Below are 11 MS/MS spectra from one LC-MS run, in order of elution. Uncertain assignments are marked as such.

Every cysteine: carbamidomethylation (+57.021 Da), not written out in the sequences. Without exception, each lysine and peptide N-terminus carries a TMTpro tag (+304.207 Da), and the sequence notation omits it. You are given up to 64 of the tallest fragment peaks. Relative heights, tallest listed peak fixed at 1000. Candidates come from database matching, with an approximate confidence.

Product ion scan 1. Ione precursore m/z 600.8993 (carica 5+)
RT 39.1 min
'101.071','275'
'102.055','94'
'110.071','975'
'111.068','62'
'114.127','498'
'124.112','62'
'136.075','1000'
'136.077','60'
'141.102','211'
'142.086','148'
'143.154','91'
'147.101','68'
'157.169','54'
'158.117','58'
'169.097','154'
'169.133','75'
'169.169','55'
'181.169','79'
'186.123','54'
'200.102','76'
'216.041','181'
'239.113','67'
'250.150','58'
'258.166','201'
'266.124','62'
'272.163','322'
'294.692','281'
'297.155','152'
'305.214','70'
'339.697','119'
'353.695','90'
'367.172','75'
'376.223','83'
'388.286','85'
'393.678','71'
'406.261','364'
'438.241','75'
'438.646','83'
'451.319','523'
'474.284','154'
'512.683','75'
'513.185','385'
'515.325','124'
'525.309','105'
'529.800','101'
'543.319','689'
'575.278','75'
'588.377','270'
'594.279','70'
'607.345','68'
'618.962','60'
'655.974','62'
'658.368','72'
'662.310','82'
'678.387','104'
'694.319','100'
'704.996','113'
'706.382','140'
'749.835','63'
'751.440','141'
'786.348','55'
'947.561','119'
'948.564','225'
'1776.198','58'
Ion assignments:
  101.071 immonium Q
  102.055 immonium E
  110.071 immonium H
  136.075 immonium Y
  141.102 int PA-CO
  169.097 int PA
  200.102 int AQ
  216.041 immonium Y(ph)
  239.113 int TH
  266.124 int HQ
  272.163 b2++
  294.692 y2++
  297.155 int PAQ
  305.214 tag ion
  353.695 b3++
  367.172 int QTH
  376.223 y3++
  406.261 b1
  451.319 y1
  474.284 y5++
  515.325 a2
  525.309 b2-H2O
  529.800 y6-NH3++
  543.319 b2
  588.377 y2
  678.387 a3
  706.382 b3
  751.440 y3
  947.561 y5
Call: THYPAQQGEY[Phospho]QTHQPVYHK (prob. 75%); or THY[Phospho]PAQQGEYQTHQPVYHK (prob. 5%); or THYPAQQGEYQT[Phospho]HQPVYHK (prob. 5%)

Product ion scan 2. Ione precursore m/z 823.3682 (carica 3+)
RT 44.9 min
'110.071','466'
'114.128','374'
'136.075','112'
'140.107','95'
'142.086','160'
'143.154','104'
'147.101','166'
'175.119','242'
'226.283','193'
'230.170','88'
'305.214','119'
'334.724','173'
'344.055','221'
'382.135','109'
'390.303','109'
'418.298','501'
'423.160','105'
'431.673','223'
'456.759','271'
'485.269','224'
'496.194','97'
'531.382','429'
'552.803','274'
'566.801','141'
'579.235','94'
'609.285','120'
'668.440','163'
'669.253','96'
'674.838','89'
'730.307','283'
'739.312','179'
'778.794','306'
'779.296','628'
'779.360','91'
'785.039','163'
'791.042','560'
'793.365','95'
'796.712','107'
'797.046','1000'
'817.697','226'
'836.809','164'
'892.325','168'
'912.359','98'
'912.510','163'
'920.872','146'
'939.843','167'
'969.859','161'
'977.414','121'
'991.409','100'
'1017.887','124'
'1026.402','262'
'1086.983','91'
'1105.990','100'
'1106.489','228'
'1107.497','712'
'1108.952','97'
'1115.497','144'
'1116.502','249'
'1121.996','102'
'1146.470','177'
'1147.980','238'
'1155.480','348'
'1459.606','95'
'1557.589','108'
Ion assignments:
  110.071 immonium H
  136.075 immonium Y
  175.119 y1
  305.214 tag ion
  334.724 b3++
  382.135 int HED
  390.303 a1
  418.298 b1
  423.160 y5-NH3++
  431.673 y5++
  456.759 b5++
  485.269 b6++
  496.194 y6++
  531.382 b2
  566.801 b7++
  668.440 b3
  674.838 b9++
  778.794 y11++
  817.697 precursor-NH3+++
  912.510 b5
Call: IIHEDGYSEEECRQY[Phospho]R (prob. 99%)

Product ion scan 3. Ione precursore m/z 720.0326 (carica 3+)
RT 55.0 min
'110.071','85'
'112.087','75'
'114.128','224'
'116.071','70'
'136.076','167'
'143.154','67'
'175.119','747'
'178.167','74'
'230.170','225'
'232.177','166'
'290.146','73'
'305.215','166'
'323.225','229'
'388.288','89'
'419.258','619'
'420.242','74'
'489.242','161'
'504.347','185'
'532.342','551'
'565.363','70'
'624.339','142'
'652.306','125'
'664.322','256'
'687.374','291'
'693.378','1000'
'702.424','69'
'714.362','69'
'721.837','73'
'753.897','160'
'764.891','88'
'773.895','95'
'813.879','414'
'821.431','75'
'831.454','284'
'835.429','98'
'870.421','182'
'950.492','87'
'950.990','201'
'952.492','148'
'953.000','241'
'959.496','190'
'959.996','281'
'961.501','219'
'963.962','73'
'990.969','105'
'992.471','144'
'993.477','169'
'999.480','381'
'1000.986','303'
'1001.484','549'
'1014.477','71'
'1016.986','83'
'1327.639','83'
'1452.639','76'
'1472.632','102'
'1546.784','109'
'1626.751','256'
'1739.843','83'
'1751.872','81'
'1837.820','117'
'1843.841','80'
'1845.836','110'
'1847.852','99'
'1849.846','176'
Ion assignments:
  112.087 immonium R-NH3
  136.076 immonium Y
  175.119 y1
  290.146 y2
  305.215 tag ion
  419.258 b1
  489.242 y4
  504.347 a2
  532.342 b2
  652.306 y5
  664.322 y7++
  687.374 precursor-H3PO4+++
  714.362 precursor-NH3+++
  721.837 y8++
  753.897 b7++
  813.879 y10++
  831.454 b5
  835.429 b8++
  870.421 y11++
  1327.639 y7
  1626.751 y10
  1739.843 y11
Call: NLPSDY[Phospho]KYAQDR (prob. 98%)

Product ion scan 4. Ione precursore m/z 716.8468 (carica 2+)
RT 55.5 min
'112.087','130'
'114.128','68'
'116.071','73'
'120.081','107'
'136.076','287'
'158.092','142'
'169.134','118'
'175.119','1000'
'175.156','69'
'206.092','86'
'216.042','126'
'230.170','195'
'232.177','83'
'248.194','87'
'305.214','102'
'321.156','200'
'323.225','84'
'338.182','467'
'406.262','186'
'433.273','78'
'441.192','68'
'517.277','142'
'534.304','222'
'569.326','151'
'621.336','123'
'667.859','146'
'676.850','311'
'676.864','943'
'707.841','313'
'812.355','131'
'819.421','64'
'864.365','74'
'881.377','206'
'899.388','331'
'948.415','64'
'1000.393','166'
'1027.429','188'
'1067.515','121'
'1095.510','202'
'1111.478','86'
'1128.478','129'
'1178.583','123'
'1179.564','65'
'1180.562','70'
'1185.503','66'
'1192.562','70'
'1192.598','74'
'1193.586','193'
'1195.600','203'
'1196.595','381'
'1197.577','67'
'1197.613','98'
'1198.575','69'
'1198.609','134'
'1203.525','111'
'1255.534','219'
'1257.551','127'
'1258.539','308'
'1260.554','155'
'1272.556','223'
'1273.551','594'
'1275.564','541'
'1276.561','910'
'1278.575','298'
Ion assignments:
  112.087 immonium R-NH3
  136.076 immonium Y
  158.092 y1-NH3
  175.119 y1
  216.042 immonium Y(ph)
  305.214 tag ion
  321.156 y2-NH3
  338.182 y2
  406.262 b1
  517.277 y4-NH3
  534.304 y4
  569.326 b2
  621.336 y5
  667.859 precursor-H3PO4++
  707.841 precursor-H2O++
  812.355 b3
  864.365 y6
  881.377 b4-H2O
  899.388 b4
  1027.429 y7
  1067.515 a6
  1095.510 b6
Call: TYY[Phospho]SPVYR (prob. 98%)

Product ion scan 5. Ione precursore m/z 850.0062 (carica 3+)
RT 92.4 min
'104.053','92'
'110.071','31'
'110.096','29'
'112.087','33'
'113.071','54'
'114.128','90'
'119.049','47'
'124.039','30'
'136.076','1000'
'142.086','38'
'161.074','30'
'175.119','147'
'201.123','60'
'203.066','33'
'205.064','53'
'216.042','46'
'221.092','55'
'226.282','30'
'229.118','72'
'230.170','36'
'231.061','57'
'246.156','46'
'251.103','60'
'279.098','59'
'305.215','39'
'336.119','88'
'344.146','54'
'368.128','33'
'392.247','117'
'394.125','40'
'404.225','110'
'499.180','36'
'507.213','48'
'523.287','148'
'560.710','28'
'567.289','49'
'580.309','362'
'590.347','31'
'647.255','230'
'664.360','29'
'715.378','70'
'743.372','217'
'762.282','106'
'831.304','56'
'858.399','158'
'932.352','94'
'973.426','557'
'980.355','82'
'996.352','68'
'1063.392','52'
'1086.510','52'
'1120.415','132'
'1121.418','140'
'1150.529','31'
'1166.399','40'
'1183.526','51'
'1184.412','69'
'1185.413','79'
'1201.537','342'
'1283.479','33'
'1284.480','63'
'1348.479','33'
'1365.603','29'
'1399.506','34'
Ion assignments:
  104.053 immonium M
  112.087 immonium R-NH3
  136.076 immonium Y
  175.119 y1
  201.123 int DL-CO
  203.066 int SD
  205.064 int GM[Oxidation]
  216.042 immonium Y(ph)
  221.092 int GY
  229.118 int DL
  231.061 int DD
  246.156 y2
  251.103 int YD-CO
  279.098 int YD
  305.215 tag ion
  336.119 int GYD
  344.146 int DDL
  368.128 int YGM[Oxidation]
  392.247 b1
  394.125 int YDD
  404.225 y4
  523.287 b2
  580.309 b3
  647.255 y5
  715.378 a4
  743.372 b4
  762.282 y6
  831.304 y7-H2O
  858.399 b5
  973.426 b6
  980.355 y8
  1063.392 y9-CH4SO
  1086.510 b7
  1120.415 y10-CH4SO
  1121.418 y10-CH4SO isotope
  1166.399 y10-H2O
  1183.526 b8-H2O
  1184.412 y10
  1185.413 y10 isotope
  1201.537 b8
  1283.479 y11-CH4SO
Call: SMGYDDLDYGM[Oxidation]MSDY[Phospho]GTAR (prob. 50%); or SMGYDDLDYGMM[Oxidation]SDY[Phospho]GTAR (prob. 45%)

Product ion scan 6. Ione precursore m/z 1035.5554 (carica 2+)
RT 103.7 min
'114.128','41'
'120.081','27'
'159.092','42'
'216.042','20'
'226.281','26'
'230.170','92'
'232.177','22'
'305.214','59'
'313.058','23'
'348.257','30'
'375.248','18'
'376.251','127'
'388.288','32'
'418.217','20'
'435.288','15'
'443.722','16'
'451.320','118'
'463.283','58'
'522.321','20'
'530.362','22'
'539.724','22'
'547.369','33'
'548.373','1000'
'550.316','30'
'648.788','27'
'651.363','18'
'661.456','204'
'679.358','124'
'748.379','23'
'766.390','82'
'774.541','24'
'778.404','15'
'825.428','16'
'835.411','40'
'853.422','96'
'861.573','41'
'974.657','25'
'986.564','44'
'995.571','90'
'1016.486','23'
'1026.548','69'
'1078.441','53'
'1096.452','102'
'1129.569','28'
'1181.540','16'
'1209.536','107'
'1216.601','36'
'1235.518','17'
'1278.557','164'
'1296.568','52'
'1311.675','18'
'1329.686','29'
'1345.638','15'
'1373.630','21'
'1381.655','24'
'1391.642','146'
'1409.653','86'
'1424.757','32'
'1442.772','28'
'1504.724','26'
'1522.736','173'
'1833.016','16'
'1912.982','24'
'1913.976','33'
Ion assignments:
  216.042 immonium Y(ph)
  305.214 tag ion
  348.257 a1
  376.251 b1
  435.288 a2
  451.320 y1
  463.283 b2
  522.321 a3
  530.362 y2-H2O
  548.373 y2
  550.316 b3
  651.363 a4
  661.456 y3
  679.358 b4
  748.379 b5-H2O
  766.390 b5
  774.541 y4
  825.428 a6
  835.411 b6-H2O
  853.422 b6
  861.573 y5
  974.657 y6
  986.564 precursor-H3PO4++
  1026.548 precursor-H2O++
  1078.441 b7-H2O
  1096.452 b7
  1181.540 a8
  1209.536 b8
  1278.557 b9-H2O
  1296.568 b9
  1381.655 a10
  1391.642 b10-H2O
  1409.653 b10
  1504.724 b11-H2O
  1522.736 b11
Call: ASSESSY[Phospho]LSILPK (prob. 99%)

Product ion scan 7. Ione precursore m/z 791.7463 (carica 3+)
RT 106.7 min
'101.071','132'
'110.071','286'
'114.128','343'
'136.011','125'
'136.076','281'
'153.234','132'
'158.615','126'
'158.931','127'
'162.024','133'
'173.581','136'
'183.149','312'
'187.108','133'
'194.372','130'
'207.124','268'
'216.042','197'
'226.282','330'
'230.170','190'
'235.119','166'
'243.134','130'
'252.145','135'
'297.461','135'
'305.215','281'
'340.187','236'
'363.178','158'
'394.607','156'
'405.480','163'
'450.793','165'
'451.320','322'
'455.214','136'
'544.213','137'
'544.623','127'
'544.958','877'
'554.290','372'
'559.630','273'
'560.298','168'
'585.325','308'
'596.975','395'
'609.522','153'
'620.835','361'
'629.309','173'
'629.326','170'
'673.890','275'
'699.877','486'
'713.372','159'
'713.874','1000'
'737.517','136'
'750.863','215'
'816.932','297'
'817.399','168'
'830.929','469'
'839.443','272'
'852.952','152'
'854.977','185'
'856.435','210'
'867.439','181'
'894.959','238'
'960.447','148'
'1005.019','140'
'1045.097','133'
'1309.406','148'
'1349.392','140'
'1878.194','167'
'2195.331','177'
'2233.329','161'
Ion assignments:
  101.071 immonium Q
  110.071 immonium H
  136.076 immonium Y
  216.042 immonium Y(ph)
  305.215 tag ion
  340.187 int PIE
  363.178 int PHQ
  450.793 b2++
  585.325 y5
  620.835 b4++
  713.874 b5++
  737.517 b1
  830.929 b7++
  894.959 b8++
Call: KYPY[Phospho]WPHQPIENL (prob. 95%)

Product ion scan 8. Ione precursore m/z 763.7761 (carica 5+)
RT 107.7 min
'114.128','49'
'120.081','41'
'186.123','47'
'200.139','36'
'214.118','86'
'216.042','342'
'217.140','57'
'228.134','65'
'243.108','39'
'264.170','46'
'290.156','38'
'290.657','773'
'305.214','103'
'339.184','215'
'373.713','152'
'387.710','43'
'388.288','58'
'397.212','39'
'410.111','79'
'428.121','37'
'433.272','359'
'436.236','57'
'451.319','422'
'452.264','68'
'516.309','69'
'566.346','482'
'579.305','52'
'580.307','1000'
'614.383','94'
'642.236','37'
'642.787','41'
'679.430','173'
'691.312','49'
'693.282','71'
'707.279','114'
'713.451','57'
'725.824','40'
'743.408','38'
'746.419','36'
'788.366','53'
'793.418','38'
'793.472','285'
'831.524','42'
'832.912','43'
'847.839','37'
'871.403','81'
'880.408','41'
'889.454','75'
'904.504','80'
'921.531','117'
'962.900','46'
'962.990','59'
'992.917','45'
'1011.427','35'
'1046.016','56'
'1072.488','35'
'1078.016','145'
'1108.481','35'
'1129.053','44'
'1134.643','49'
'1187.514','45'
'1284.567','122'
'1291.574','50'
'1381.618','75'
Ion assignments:
  120.081 immonium F
  186.123 int VN-CO
  200.139 int VQ-CO
  214.118 int VN
  216.042 immonium Y(ph)
  228.134 int VQ
  243.108 int QN
  305.214 tag ion
  410.111 int PSY[Phospho]-H2O
  428.121 int PSY[Phospho]
  433.272 b1
  451.319 y1
  452.264 y5-H2O++
  516.309 b2-CH4SO
  566.346 y2
  580.307 b2
  679.430 y3
  793.472 y4
  832.912 b12++
  889.454 b13++
  904.504 y5-NH3
  921.531 y5
  962.990 b14++
  1078.016 b16++
  1134.643 y7
  1291.574 b19++
Call: QM[Oxidation]PPPPPCPGRELFDDPSY[Phospho]VNVQNLDK (prob. 95%)

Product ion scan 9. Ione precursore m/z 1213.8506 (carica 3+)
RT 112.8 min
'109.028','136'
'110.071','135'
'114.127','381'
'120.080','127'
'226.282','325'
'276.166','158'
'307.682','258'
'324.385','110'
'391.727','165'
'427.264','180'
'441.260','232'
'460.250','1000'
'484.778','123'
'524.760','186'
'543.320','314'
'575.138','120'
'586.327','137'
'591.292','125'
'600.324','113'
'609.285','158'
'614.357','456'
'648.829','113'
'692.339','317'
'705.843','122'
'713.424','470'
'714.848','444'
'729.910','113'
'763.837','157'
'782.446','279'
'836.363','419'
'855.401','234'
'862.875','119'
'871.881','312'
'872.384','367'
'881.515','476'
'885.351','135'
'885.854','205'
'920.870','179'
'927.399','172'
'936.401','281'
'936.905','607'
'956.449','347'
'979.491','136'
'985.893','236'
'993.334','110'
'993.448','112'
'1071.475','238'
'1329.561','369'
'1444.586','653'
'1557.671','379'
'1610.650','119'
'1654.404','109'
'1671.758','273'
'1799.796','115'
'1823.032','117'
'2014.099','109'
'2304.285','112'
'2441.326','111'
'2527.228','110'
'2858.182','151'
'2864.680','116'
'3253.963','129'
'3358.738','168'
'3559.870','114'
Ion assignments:
  110.071 immonium H
  276.166 y2
  307.682 b3++
  391.727 b5-H3PO4++
  441.260 b6-H3PO4++
  460.250 y4
  484.778 b7-H3PO4++
  524.760 b7-H2O++
  543.320 b2
  575.138 int TDDY[Phospho]
  591.292 y5
  614.357 b3
  692.339 y6
  713.424 b4
  714.848 b11-H3PO4++
  763.837 b11++
  782.446 b5-H3PO4
  836.363 b12-H3PO4++
  855.401 y7
  871.881 b13-H3PO4++
  872.384 b13-H3PO4++ isotope
  881.515 b6-H3PO4
  885.351 b12++
  885.854 b12++ isotope
  920.870 b13++
  927.399 y16-NH3++
  936.401 b14-H3PO4++
  936.905 b14-H3PO4++ isotope
  956.449 y8
  979.491 b6
  1071.475 y9
  1329.561 y11
  1444.586 y12
  1557.671 y13
  1799.796 y15
Call: THAVS[Phospho]VSETDDY[Phospho]AEIIDEEDTYTMPSTR (prob. 99%)

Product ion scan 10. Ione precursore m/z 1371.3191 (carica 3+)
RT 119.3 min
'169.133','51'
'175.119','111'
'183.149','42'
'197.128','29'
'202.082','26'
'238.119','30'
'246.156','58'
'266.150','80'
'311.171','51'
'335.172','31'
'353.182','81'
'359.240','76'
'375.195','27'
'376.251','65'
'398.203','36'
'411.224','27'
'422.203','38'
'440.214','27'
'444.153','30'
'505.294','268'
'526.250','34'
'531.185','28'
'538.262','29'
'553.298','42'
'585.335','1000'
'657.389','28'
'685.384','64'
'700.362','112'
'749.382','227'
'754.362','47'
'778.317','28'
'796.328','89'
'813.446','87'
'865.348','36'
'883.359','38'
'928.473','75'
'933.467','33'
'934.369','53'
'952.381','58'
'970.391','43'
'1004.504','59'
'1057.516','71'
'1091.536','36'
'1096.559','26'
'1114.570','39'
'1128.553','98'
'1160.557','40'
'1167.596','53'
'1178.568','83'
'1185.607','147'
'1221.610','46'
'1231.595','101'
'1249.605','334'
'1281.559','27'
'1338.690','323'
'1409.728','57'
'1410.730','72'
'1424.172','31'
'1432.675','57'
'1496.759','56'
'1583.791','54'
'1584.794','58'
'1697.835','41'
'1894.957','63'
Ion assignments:
  169.133 int PV-CO
  175.119 y1
  197.128 int PV
  202.082 int NS
  246.156 y2
  266.150 int APP
  311.171 int PVN
  353.182 int SAPP
  359.240 y3
  376.251 b1
  398.203 int SPVN
  411.224 int PLAE
  440.214 int PPASS
  444.153 int SLY[Phospho]
  505.294 b2
  526.250 int PLAED
  531.185 int SSLY[Phospho]
  553.298 int PPASSL
  585.335 y5
  685.384 b4-CH4SO
  700.362 y6
  749.382 b4
  813.446 y7
  928.473 y8
  933.467 b6
  1004.504 b7
  1057.516 y9
  1091.536 b8
  1114.570 b9-CH4SO
  1128.553 y10
  1160.557 b9-H2O
  1178.568 b9
  1185.607 b10-CH4SO
  1221.610 a10
  1231.595 b10-H2O
  1249.605 b10
  1338.690 y12
  1409.728 y13
  1410.730 y13 isotope
  1496.759 y14
  1583.791 y15
  1584.794 y15 isotope
  1697.835 y16
Call: AEPM[Oxidation]PSASSAPPASSLY[Phospho]SSPVNSSAPLAEDIDPELAR (prob. 45%); or AEPM[Oxidation]PSASSAPPASSLYSS[Phospho]PVNSSAPLAEDIDPELAR (prob. 30%); or AEPM[Oxidation]PSASSAPPASSLYS[Phospho]SPVNSSAPLAEDIDPELAR (prob. 10%); or AEPM[Oxidation]PSASSAPPASS[Phospho]LYSSPVNSSAPLAEDIDPELAR (prob. 5%)

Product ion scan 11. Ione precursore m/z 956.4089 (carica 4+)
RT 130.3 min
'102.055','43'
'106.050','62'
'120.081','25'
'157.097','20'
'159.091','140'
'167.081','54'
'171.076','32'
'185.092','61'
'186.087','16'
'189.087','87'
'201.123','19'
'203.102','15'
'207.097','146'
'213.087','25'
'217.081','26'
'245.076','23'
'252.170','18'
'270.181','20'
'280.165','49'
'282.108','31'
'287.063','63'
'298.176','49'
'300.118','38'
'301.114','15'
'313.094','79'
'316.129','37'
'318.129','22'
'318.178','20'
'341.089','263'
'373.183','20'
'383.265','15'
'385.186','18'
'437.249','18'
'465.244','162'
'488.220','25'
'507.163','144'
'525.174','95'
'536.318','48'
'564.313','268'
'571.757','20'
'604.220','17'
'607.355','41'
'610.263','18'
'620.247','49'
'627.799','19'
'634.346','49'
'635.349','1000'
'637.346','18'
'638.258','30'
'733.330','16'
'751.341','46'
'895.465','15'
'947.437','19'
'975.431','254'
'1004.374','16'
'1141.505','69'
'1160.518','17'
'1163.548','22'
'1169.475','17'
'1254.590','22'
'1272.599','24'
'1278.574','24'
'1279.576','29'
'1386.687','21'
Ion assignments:
  102.055 immonium E
  106.050 y1
  120.081 immonium F
  157.097 int PS-CO
  159.091 immonium W
  167.081 int PS-H2O
  185.092 int PS
  186.087 int NA
  189.087 y2-H2O
  201.123 int SL
  207.097 y2
  217.081 int SE
  245.076 int ED
  280.165 int PSL-H2O
  298.176 int PSL
  301.114 int DNA
  313.094 int PY[Phospho]-CO
  316.129 int WE
  318.129 y3-H2O
  341.089 int PY[Phospho]
  373.183 int DTR
  437.249 a1
  465.244 b1
  525.174 int PY[Phospho]PS
  536.318 a2
  564.313 b2
  607.355 a3
  635.349 b3
  638.258 int PY[Phospho]PSL
  751.341 int PY[Phospho]PSLL
  947.437 a5
  975.431 b5
  1004.374 y8
  1141.505 b7-H2O
  1163.548 y10-H3PO4
  1254.590 b8-H2O
  1272.599 b8
  1278.574 y11-H3PO4
  1279.576 y11-H3PO4 isotope
Call: CVAPY[Phospho]PSLLSSEDNADDEVDTRPAS[Phospho]FWETS (prob. 45%); or CVAPY[Phospho]PS[Phospho]LLSSEDNADDEVDTRPASFWETS (prob. 15%); or CVAPY[Phospho]PSLLSSEDNADDEVDTRPASFWETS[Phospho] (prob. 15%); or CVAPY[Phospho]PSLLSSEDNADDEVDTRPASFWET[Phospho]S (prob. 10%); or none of these (prob. 15%)

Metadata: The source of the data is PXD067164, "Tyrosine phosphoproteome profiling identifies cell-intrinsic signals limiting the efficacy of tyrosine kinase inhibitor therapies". The biological material was derived from Homo sapiens. Recorded for this sample: material: cultured cancer cells; medium: RPMI-1640 with 10% FBS; extract: phosphotyrosine peptide immunoprecipitation then Fe-NTA enrichment. The sample was digested using trypsin. Spectra from Orbitrap Exploris 480, fragmentation method HCD.